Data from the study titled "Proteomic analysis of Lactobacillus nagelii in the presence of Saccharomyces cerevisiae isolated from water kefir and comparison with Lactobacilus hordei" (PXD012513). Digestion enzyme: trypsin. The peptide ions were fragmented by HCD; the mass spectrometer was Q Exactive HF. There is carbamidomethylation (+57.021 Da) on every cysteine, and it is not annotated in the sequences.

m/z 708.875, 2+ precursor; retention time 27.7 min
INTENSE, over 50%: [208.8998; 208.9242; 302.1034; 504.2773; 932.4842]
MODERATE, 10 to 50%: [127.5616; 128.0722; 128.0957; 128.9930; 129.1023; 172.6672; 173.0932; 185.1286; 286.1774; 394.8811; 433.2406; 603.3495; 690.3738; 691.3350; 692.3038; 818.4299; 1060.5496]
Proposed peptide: IATAQNQSVASQAK
Confidence: confident
Mods: none
Explained intensity: 50%
Species: Liquorilactobacillus hordei
Order taken from the database: I1-A2, S11-K14
Assigned peaks:
129.1023,y1-H2O
173.0932,int AT
185.1286,b2
286.1774,b3
433.2406,y4
504.2773,y5
603.3495,y6
690.3738,y7
818.4299,y8
932.4842,y9
1060.5496,y10